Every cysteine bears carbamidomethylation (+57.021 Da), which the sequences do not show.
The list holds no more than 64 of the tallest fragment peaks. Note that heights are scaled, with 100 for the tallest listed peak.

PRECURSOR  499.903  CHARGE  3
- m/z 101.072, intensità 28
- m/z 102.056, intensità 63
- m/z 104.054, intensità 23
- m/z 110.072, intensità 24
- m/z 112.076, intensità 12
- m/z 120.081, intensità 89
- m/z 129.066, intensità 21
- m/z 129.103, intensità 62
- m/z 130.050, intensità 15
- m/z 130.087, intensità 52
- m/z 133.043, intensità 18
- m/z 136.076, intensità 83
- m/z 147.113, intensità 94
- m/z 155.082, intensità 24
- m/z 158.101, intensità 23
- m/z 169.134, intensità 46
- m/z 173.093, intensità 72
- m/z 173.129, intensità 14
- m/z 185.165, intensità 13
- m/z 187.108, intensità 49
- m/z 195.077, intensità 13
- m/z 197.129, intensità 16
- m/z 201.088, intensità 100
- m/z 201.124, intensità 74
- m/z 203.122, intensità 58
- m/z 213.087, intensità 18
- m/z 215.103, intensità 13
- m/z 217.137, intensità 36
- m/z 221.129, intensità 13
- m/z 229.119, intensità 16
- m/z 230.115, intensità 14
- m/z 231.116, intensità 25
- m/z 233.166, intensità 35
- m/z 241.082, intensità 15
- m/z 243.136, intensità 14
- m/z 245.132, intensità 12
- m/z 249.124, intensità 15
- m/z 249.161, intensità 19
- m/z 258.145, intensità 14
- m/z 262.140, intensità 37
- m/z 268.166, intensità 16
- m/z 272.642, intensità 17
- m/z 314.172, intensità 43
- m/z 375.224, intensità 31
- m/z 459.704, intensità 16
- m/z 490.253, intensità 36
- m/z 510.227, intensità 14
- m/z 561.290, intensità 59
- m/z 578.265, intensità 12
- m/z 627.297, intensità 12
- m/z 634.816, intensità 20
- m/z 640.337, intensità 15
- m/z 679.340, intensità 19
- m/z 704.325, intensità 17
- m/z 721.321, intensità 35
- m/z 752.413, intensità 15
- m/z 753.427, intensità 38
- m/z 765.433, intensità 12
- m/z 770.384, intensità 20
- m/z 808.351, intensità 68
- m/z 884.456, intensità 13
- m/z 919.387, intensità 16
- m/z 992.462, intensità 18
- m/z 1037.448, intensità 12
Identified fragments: [(147.113, "y1"), (262.140, "y2"), (375.224, "y3"), (490.253, "y4"), (561.290, "y5"), (721.321, "y6"), (808.351, "y7"), (201.088, "b2"), (314.172, "b3"), (129.103, "y1-18"), (130.087, "y1-17"), (459.704, "y8-18^2"), (510.227, "y9-18^2"), (173.093, "a2"), (101.072, "imm(Q)"), (102.056, "imm(E)"), (120.081, "imm(F)"), (133.043, "imm(C(cam))")]
Proposed peptides:
1. AELFTQSCADLDK [0.99]
PTMs: only the fixed ones
Chemical formula: C63H100N16O24S
Cleavages seen: 9 of 12
Protein match: Spectrin beta chain, non-erythrocytic 1 (SPTBN1, Q01082)
Measured neutral mass: 1496.687 Da

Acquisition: The sample is from Homo sapiens. Sample conditions: material: colorectal tissue, microdissected cells (FFPE); clinical group: adenoma. Protease used: trypsin. Fragmentation: HCD.